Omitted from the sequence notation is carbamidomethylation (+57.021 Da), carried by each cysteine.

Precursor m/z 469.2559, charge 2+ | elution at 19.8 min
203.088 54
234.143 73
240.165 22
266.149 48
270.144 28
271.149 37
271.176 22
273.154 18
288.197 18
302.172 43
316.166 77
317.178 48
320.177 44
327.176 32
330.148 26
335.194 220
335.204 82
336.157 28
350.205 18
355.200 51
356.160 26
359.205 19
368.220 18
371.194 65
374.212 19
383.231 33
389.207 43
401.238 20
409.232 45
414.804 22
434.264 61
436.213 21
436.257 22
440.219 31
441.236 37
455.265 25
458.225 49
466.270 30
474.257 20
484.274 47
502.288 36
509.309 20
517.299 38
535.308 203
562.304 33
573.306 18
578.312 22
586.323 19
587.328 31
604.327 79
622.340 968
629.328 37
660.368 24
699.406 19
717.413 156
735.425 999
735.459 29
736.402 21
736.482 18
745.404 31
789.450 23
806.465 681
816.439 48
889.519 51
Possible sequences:
* MALSTVTSK, 0.99
PTMs: none | Calculated monoisotopic mass: 936.4950 Da | Cleavages seen: 7 of 8 | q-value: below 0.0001 | From protein: 3-oxoacyl-[acyl-carrier-protein] synthase 1 (fabB, Q57A94) | Species: Brucella abortus | Order not shown by the fragments: S8-K9
Peaks accounted for: 203.088: b2, 234.143: y2, 302.172: int(LST), 316.166: b3, 317.178: y3-H2O, 335.194: y3, 359.205: y7-H2O++, 368.220: y7++, 389.207: int(STVT), 401.238: int(LSTV), 434.264: y4, 517.299: y5-H2O, 535.308: y5, 604.327: y6-H2O, 622.340: y6, 717.413: y7-H2O, 735.425: y7, 789.450: y8-NH3, 806.465: y8

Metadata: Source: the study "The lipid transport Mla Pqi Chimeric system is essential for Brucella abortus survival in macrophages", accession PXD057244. Organism of origin: Brucella abortus. Conditions of this sample: material: cell lysate; extract: Strep-tag affinity pull-down of MpcA (MagStrep XT beads). Proteins were proteolysed with trypsin. Mass spectrometer used: timsTOF Pro.